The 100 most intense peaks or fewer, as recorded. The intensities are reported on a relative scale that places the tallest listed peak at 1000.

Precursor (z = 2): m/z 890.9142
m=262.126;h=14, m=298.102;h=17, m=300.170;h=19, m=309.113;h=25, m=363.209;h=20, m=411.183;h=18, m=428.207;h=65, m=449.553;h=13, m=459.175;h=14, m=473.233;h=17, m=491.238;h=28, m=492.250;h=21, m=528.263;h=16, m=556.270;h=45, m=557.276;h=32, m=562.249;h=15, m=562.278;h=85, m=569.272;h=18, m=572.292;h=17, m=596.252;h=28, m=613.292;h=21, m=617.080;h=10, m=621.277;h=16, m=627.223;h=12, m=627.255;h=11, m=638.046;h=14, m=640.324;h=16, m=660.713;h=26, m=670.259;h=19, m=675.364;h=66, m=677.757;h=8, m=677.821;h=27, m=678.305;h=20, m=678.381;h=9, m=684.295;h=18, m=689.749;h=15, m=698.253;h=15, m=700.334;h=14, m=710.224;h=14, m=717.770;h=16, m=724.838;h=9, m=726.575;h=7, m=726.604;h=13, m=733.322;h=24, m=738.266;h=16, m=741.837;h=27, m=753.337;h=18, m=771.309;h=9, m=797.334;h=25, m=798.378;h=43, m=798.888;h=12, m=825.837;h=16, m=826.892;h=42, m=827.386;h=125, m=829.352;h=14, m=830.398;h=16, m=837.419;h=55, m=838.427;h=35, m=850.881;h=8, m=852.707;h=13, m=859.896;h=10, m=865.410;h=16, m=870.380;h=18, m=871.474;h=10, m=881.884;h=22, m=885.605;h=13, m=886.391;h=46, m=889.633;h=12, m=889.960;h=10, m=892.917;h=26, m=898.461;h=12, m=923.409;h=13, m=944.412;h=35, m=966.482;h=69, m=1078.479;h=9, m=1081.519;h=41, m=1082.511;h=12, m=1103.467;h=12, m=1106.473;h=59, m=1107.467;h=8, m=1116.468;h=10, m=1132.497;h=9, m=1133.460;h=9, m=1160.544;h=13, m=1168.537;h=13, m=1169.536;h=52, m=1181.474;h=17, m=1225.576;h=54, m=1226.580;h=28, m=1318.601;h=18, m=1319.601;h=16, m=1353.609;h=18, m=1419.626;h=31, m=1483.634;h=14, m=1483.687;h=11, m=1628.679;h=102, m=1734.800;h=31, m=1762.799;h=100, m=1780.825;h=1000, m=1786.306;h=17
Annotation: 491.238 y4, 562.278 y5, 675.364 y6, 966.482 y9, 1081.519 y10, 1168.537 y11, 1225.576 y12, 1353.609 y13, 741.837 y14(2+), 798.378 y15(2+), 826.892 y16(2+), 428.207 b4, 556.270 b5, 613.292 b6, 700.334 b7, 886.391 b9, 1106.473 b11, 1419.626 b14, 473.233 y4-18, 733.322 y14-17(2+), 797.334 b8-18, 1078.479 a11, 1780.825 parent, 557.276 b5+i, 1107.467 b11+i, 1226.580 y12+i
Rank 1: (+57.02)-AGLEQGSDAGYLAESQK, probable, 85%
Modified residues: carbamidomethylation on the N-terminus | Elemental formula: C74H117N21O30 | Intensity explained: 56% | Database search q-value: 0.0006 | Organism: Mus musculus | Precursor neutral mass: 1779.814 Da

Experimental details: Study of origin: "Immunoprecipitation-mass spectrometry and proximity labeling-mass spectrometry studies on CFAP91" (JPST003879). organism=Mus musculus. Recorded for this sample: method: nanoLC-MS/MS, timsTOF Pro. Proteolysis: trypsin.